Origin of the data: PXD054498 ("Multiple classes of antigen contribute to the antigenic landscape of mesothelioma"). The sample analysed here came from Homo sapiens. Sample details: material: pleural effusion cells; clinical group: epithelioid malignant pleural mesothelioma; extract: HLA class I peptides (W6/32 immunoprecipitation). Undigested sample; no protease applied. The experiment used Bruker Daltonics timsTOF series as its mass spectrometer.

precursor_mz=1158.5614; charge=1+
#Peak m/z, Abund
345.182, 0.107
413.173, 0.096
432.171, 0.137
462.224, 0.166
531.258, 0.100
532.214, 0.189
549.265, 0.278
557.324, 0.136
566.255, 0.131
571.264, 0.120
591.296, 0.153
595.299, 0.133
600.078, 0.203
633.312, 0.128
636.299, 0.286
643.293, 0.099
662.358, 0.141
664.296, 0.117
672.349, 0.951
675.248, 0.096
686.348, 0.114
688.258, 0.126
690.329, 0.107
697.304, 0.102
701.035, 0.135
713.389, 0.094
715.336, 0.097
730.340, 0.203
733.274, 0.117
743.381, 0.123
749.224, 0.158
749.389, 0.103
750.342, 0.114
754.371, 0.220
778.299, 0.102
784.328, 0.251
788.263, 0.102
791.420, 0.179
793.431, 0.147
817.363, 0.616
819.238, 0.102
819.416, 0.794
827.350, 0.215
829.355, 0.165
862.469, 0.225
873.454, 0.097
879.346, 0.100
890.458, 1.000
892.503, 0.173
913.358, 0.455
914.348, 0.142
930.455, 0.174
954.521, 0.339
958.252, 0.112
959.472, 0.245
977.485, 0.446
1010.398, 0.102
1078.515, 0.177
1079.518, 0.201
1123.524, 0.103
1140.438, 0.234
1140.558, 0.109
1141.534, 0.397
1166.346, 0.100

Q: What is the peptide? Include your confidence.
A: DIISKDFASY (99%)

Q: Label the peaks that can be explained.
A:
ion	m/z
y_6	730.340
y_7 +S	817.363
y_8 +I	930.455
b_5	557.324
b_6 +D	672.349
b_7 +F	819.416
b_8 +A	890.458
b_9 +S	977.485
b_9-H2O	959.472
a_7	791.420
a_8	862.469
prec-H2O	1140.558
prec-NH3	1141.534
internal KDFA	462.224

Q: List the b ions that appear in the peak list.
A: b5, b6, b7, b8 and b9.

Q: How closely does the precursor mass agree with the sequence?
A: The calculated m/z equals 1158.5677; accordingly, the error equals -5.5 ppm.